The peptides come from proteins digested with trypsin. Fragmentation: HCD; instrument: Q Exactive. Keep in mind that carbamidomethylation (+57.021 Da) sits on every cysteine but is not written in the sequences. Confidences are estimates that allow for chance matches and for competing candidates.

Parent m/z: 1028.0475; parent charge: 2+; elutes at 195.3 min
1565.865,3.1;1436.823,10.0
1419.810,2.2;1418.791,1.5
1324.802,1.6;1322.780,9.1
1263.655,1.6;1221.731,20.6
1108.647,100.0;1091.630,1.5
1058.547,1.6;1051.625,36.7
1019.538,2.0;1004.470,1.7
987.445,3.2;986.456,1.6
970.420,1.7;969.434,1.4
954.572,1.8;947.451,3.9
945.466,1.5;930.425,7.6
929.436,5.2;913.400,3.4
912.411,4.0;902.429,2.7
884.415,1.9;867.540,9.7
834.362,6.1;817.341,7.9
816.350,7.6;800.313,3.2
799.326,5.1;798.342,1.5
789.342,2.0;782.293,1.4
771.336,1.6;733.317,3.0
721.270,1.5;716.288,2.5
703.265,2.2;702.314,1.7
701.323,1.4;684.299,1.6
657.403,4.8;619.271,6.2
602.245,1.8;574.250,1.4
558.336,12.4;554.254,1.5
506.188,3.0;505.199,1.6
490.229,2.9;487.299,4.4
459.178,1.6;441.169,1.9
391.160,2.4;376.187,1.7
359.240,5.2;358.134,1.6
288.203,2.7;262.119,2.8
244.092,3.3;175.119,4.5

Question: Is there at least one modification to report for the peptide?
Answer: None.

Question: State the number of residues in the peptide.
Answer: The peptide has 19 residues.

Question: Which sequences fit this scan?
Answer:
* LDFNENTIGPSPLVAQALR (almost certain)

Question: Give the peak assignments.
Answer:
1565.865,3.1 y15;1436.823,10.0 y14
1419.810,2.2 n/a;1418.791,1.5 n/a
1324.802,1.6 n/a;1322.780,9.1 y13
1263.655,1.6 n/a;1221.731,20.6 y12
1108.647,100.0 y11;1091.630,1.5 y11-NH3
1058.547,1.6 n/a;1051.625,36.7 y10
1019.538,2.0 precursor-NH3^2+;1004.470,1.7 b9
987.445,3.2 b9-NH3;986.456,1.6 b9-H2O
970.420,1.7 n/a;969.434,1.4 n/a
954.572,1.8 y9;947.451,3.9 b8
945.466,1.5 n/a;930.425,7.6 b8-NH3
929.436,5.2 b8-H2O;913.400,3.4 n/a
912.411,4.0 n/a;902.429,2.7 n/a
884.415,1.9 n/a;867.540,9.7 y8
834.362,6.1 b7;817.341,7.9 b7-NH3
816.350,7.6 b7-H2O;800.313,3.2 n/a
799.326,5.1 n/a;798.342,1.5 n/a
789.342,2.0 n/a;782.293,1.4 n/a
771.336,1.6 n/a;733.317,3.0 b6
721.270,1.5 n/a;716.288,2.5 b6-NH3
703.265,2.2 n/a;702.314,1.7 n/a
701.323,1.4 n/a;684.299,1.6 n/a
657.403,4.8 y6;619.271,6.2 b5
602.245,1.8 b5-NH3;574.250,1.4 n/a
558.336,12.4 y5;554.254,1.5 n/a
506.188,3.0 internal DFNE;505.199,1.6 n/a
490.229,2.9 b4;487.299,4.4 y4
459.178,1.6 n/a;441.169,1.9 n/a
391.160,2.4 internal FNE;376.187,1.7 b3
359.240,5.2 y3;358.134,1.6 internal NEN
288.203,2.7 y2;262.119,2.8 internal FN
244.092,3.3 internal NE;175.119,4.5 y1